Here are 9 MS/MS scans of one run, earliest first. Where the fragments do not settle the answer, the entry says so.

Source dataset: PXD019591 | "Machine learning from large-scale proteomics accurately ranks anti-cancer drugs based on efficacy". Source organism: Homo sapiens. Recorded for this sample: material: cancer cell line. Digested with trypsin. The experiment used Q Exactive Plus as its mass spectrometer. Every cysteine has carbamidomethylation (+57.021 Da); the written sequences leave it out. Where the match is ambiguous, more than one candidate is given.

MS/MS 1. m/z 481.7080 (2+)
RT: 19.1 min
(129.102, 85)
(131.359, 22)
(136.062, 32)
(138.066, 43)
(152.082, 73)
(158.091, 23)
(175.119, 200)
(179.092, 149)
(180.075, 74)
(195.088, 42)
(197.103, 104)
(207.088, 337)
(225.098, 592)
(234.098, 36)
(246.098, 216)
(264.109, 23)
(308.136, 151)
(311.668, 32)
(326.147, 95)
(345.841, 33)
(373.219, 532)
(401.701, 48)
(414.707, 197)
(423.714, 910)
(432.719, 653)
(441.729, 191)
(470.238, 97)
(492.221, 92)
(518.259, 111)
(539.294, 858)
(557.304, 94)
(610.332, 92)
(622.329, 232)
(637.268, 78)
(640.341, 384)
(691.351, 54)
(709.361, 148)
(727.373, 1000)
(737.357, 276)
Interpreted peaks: 175.119 y(1) +R, 373.219 y(3) +PT, 637.268 y(5) +PS[Phospho], 225.098 b(2) +HS, 326.147 b(3) +T, 158.091 y(1)-NH3, 539.294 y(5)-H3PO4, 640.341 y(6)-H3PO4, 727.373 y(7)-H3PO4, 207.088 b(2)-H2O, 308.136 b(3)-H2O, 492.221 b(5)-H3PO4, 197.103 a(2), 432.719 precursor-H3PO4^2
Top candidate: HSTPS[Phospho]PTR [secure, 98%]
PTMs: phosphorylation on S5
Molecular formula: C36H60N13O16P
Residues the ladder does not order: H1-S2, P4-S5, P6-T7

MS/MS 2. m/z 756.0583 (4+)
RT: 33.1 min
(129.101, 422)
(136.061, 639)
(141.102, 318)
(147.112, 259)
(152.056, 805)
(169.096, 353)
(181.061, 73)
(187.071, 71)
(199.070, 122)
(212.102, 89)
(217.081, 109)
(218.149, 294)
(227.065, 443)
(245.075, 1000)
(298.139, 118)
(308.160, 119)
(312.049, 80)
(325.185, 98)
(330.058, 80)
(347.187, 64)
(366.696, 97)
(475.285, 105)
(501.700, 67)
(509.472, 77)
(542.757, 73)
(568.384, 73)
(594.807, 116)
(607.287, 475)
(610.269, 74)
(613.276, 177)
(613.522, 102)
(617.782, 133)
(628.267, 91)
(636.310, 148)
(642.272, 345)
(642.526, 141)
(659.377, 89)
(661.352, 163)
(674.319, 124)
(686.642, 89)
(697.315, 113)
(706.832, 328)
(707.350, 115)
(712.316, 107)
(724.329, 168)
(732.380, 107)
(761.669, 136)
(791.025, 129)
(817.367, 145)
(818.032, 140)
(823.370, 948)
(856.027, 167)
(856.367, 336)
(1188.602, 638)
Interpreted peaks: 147.112 y(1) +K, 218.149 y(2) +A, 347.187 y(3) +E, 475.285 y(4) +K, 661.352 y(6) +GE, 732.380 y(7) +A, 366.696 y(7)^2, 245.075 b(2) +ED, 129.101 y(1)-H2O, 607.287 y(12)-H3PO4^2, 227.065 b(2)-H2O, 217.081 a(2), 298.139 int(PAE)
Top candidate: EDLPAENGETKTEES[Phospho]PAS[Phospho]DEAGEKEAK [favoured, 65%]; alternatively EDLPAENGET[Phospho]KTEESPAS[Phospho]DEAGEKEAK [outside chance, 10%]; alternatively EDLPAENGETKT[Phospho]EESPAS[Phospho]DEAGEKEAK [outside chance, 5%]; alternatively another sequence or form [outside chance, 20%]
Same sequence; the site is what is uncertain.

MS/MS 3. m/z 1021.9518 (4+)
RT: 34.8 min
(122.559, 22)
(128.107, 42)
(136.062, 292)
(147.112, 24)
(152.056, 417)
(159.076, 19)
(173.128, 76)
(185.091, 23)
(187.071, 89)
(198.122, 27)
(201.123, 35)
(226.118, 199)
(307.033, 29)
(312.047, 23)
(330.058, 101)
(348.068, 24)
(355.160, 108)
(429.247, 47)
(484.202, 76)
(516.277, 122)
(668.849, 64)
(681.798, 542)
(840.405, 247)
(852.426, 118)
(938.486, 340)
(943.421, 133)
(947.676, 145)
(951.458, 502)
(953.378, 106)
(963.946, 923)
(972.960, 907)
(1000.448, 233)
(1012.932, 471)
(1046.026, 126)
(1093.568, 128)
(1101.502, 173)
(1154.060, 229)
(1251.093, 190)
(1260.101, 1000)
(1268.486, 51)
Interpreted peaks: 147.112 y(1) +K, 429.247 y(4) +GPQ, 516.277 y(5) +S, 852.426 y(8) +AQH, 1093.568 y(11) +AGL, 668.849 y(13)^2 +KD, 938.486 y(18)^2, 1046.026 y(20)^2 +NT, 1154.060 y(22)^2 +SE, 1260.101 y(24)^2 +PD, 840.405 y(24)^3, 201.123 b(2) +VT, 1251.093 y(24)-H2O^2, 173.128 a(2), 355.160 int(PQE), 484.202 int(PQEE)
Top candidate: VTPQEEADS[Phospho]DVGEEPDSENTPQKADKDAGLAQHSGPQK [favoured, 65%]; alternatively VT[Phospho]PQEEADSDVGEEPDSENTPQKADKDAGLAQHSGPQK [outside chance, 20%]; alternatively another sequence or form [outside chance, 15%]
Same sequence; the site is what is uncertain.

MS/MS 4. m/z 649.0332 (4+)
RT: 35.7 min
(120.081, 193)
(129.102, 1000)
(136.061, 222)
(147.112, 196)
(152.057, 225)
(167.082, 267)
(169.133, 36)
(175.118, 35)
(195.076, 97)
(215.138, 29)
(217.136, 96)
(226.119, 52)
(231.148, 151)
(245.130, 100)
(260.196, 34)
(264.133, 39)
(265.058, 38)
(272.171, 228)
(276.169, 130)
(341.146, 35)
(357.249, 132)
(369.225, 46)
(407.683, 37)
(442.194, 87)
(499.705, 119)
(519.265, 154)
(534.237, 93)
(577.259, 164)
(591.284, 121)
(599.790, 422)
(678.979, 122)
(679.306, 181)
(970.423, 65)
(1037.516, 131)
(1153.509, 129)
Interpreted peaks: 147.112 y(1) +K, 260.196 y(2) +I, 357.249 y(3) +P, 1153.509 y(10), 577.259 y(10)^2, 276.169 b(2) +KF, 129.102 y(1)-H2O, 341.146 int(PQD), 442.194 int(PQDT), 120.081 F immonium
Top candidate: KFPS[Phospho]PPHSSNGHSPQDTSTS[Phospho]PIK [outside chance, 20%]; alternatively KFPSPPHSSNGHS[Phospho]PQDTSTS[Phospho]PIK [outside chance, 10%]; alternatively KFPS[Phospho]PPHSSNGHSPQDTS[Phospho]TSPIK [outside chance, 5%]; alternatively another sequence or form [favoured, 65%]
Same sequence; the site is what is uncertain.

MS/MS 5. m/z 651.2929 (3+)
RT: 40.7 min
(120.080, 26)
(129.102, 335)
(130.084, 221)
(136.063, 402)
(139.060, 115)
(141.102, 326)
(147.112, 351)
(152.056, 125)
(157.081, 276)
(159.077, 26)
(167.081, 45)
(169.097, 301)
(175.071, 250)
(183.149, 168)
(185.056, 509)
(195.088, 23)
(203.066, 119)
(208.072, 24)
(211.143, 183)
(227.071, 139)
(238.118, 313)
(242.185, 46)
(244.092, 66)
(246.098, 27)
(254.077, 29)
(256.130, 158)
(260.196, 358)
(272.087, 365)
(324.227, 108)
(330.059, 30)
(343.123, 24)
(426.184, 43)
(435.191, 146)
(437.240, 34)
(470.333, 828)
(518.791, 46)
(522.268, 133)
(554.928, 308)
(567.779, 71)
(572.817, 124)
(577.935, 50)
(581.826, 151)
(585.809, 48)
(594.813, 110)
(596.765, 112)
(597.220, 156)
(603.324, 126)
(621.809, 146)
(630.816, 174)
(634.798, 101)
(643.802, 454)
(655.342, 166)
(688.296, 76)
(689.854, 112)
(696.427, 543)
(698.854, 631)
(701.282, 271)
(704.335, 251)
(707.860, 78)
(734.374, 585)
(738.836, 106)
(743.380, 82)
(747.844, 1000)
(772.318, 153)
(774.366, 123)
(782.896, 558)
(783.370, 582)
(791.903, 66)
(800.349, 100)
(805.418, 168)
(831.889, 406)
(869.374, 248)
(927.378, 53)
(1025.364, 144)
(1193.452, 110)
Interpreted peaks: 147.112 y(1) +K, 260.196 y(2) +L, 470.333 y(4) +PL, 696.427 y(6) +PE, 567.779 y(9)^2 +RDS[Phospho], 747.844 y(13)^2, 783.370 y(14)^2 +A, 831.889 y(15)^2 +P, 554.928 y(15)^3, 203.066 b(2) +DS, 129.102 y(1)-H2O, 130.084 y(1)-NH3, 242.185 y(2)-H2O, 518.791 y(9)-H3PO4^2, 655.342 y(12)-H3PO4^2, 698.854 y(13)-H3PO4^2, 738.836 y(13)-H2O^2, 734.374 y(14)-H3PO4^2, 782.896 y(15)-H3PO4^2, 185.056 b(2)-H2O, 272.087 b(3)-H2O, 175.071 a(2), 141.102 int(PA-CO), 159.077 int(AS), 169.097 int(PA), 183.149 int(PL-CO), 211.143 int(PL), 238.118 int(SPA-H2O), 256.130 int(SPA), 324.227 int(PLL), 437.240 int(PEPL)
Top candidate: DSSPASGTDRDS[Phospho]PEPLLK [secure, 99%]
PTMs: phosphorylation on S12
Molecular formula: C77H127N22O35P
Residues the ladder does not order: D1-S2, S6-D9, R10-S12, P13-E14, P15-L16

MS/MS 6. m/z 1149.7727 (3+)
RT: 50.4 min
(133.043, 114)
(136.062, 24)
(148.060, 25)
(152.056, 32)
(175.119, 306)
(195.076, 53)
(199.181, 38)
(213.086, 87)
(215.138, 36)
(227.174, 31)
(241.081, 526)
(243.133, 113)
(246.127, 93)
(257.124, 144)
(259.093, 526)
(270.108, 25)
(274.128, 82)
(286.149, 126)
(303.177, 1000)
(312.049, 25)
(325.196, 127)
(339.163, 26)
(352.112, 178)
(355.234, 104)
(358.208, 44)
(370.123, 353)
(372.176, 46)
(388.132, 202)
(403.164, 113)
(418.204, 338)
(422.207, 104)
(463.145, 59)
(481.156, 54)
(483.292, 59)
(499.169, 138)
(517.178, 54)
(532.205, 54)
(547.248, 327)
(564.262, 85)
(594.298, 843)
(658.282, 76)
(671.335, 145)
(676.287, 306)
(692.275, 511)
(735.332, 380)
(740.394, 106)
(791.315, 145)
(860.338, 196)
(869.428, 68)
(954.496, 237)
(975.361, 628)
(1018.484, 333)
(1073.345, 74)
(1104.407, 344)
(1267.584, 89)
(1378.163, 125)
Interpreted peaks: 175.119 y(1) +R, 303.177 y(2) +Q, 418.204 y(3) +D, 547.248 y(4) +E, 274.128 y(4)^2, 676.287 y(5) +E, 791.315 y(6) +D, 1073.345 y(8) +DS[Phospho], 227.174 b(2) +LL, 355.234 b(3) +Q, 483.292 b(4) +Q, 740.394 b(6) +QE, 869.428 b(7) +E, 286.149 y(2)-NH3, 658.282 y(5)-H2O, 860.338 y(7)-H3PO4, 975.361 y(8)-H3PO4, 1104.407 y(9)-H3PO4, 199.181 a(2), 215.138 int(LE-CO), 241.081 int(EE-H2O), 243.133 int(LE), 257.124 int(QQ), 259.093 int(EE), 370.123 int(EEE-H2O), 372.176 int(LEE), 388.132 int(EEE), 403.164 int(CLE), 517.178 int(EEEE), 532.205 int(CLEE), 133.043 C(cam) immonium
Top candidate: LLQQQEEEEACLEEEEEEEDS[Phospho]DEEDQR [secure, 99%]
PTMs: phosphorylation on S21
Molecular formula: C132H204N35O69PS
Residues the ladder does not order: Q5-E6, E8-E19, D20-S21

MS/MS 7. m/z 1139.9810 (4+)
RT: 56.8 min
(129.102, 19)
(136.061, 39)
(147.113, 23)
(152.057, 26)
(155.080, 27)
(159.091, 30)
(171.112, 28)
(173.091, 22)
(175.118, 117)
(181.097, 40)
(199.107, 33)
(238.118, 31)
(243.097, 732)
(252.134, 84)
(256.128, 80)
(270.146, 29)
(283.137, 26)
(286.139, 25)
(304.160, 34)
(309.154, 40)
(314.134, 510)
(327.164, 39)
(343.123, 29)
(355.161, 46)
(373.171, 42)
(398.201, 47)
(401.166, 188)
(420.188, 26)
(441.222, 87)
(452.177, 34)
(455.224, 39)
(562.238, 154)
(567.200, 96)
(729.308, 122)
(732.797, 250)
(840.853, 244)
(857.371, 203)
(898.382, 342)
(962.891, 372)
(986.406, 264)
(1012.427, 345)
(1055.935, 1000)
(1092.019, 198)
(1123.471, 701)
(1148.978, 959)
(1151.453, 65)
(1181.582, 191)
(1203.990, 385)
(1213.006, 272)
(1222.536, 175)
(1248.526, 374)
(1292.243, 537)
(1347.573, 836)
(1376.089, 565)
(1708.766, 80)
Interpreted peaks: 175.118 y(1) +R, 304.160 y(2) +E, 441.222 y(3) +H, 729.308 y(5) +CQ, 857.371 y(6) +Q, 986.406 y(7) +E, 1123.471 y(8) +H, 562.238 y(8)^2, 1222.536 y(9) +V, 840.853 y(13)^2, 962.891 y(15)^2 +ED, 1012.427 y(16)^2 +V, 1055.935 y(17)^2 +S, 1148.978 y(18)^2 +W, 1213.006 y(19)^2 +Q, 1248.526 y(20)^2 +A, 1347.573 y(22)^2 +PT, 1376.089 y(23)^2 +G, 1292.243 y(33)^3, 243.097 b(2) +[Acetyl]-AE, 314.134 b(3) +A, 401.166 b(4) +S, 1203.990 y(19)-H2O^2, 1708.766 b(16)-H3PO4, 286.139 a(3), 373.171 a(4), 155.080 int(PG), 171.112 int(LG), 173.091 int(TA), 181.097 int(PT-H2O), 199.107 int(PT), 238.118 int(GPT-H2O), 252.134 int(PTA-H2O), 256.128 int(GPT), 270.146 int(PTA), 327.164 int(GPTA), 355.161 int(PGAE), 398.201 int(PTAQ), 159.091 W immonium
Top candidate: [Acetyl]-AEASS[Phospho]DPGAEEREELLGPTAQWSVEDEEEAVHEQCQHER [probable, 95%]
PTMs: acetylation on the N-terminus and phosphorylation on S5
Molecular formula: C184H279N54O78PS
Residues the ladder does not order: A1-E2, S5-D6, P7-L16, P18-T19, E25-D26, E27-A30, C35-Q36

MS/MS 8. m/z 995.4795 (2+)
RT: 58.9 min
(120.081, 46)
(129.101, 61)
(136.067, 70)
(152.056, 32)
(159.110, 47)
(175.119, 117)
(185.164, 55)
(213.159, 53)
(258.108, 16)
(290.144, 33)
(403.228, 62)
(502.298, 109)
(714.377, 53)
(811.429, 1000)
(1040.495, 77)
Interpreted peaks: 175.119 y(1) +R, 290.144 y(2) +D, 403.228 y(3) +L, 502.298 y(4) +V, 714.377 y(6) +PD, 811.429 y(7) +P, 1040.495 y(9) +ND, 213.159 b(2) +VL, 185.164 a(2), 258.108 int(AGE)
Top candidate: VLAGETLS[Phospho]VNDPPDVLDR [uncertain, 55%]; alternatively VLAGET[Phospho]LSVNDPPDVLDR [outside chance, 35%]
Same sequence; the site is what is uncertain.

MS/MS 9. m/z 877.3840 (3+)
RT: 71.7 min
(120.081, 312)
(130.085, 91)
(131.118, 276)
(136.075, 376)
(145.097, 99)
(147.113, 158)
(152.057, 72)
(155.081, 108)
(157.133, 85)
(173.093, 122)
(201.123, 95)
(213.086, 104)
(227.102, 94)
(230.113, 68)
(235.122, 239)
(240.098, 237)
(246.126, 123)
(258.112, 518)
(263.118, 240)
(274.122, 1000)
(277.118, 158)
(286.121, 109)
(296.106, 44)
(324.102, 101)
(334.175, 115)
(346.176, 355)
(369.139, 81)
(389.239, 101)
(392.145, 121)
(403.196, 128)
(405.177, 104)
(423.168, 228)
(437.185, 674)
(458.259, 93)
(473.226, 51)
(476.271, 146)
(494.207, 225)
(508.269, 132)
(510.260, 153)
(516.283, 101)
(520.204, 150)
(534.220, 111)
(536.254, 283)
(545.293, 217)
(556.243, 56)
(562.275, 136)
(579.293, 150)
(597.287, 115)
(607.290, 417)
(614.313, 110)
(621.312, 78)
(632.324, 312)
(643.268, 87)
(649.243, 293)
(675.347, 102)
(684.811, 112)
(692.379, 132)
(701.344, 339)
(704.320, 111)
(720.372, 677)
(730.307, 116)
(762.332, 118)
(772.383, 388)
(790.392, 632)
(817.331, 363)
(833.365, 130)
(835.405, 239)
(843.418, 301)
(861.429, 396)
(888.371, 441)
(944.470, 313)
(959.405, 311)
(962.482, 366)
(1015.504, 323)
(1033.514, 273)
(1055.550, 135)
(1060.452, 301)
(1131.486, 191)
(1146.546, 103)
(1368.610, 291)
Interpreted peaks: 147.113 y(1) +K, 389.239 y(3) +LE, 556.243 y(4) +S[Phospho], 643.268 y(5) +S, 730.307 y(6) +S, 817.331 y(7) +S, 888.371 y(8) +A, 959.405 y(9) +A, 1060.452 y(10) +T, 1131.486 y(11) +A, 274.122 b(2) +LC, 437.185 b(3) +Y, 536.254 b(4) +V, 607.290 b(5) +A, 720.372 b(6) +L, 835.405 b(7) +D, 1368.610 b(11), 130.085 y(1)-NH3, 458.259 y(4)-H3PO4, 545.293 y(5)-H3PO4, 632.324 y(6)-H3PO4, 790.392 y(8)-H3PO4, 861.429 y(9)-H3PO4, 962.482 y(10)-H3PO4, 1033.514 y(11)-H3PO4, 246.126 a(2), 579.293 a(5), 692.379 a(6), 145.097 int(AT-CO), 155.081 int(AT-H2O), 173.093 int(AT), 230.113 int(AAS), 277.118 int(FE), 296.106 int(CY-CO), 324.102 int(CY), 334.175 int(YVA), 392.145 int(DFE), 405.177 int(FEQ), 423.168 int(CYV), 494.207 int(CYVA), 520.204 int(DFEQ), 534.220 int(FEQE), 120.081 F immonium, 136.075 Y immonium
Top candidate: LCYVALDFEQEMATAASSSS[Phospho]LEK [uncertain, 50%]; alternatively LCYVALDFEQEMATAASSS[Phospho]SLEK [uncertain, 45%]
Same sequence; the site is what is uncertain.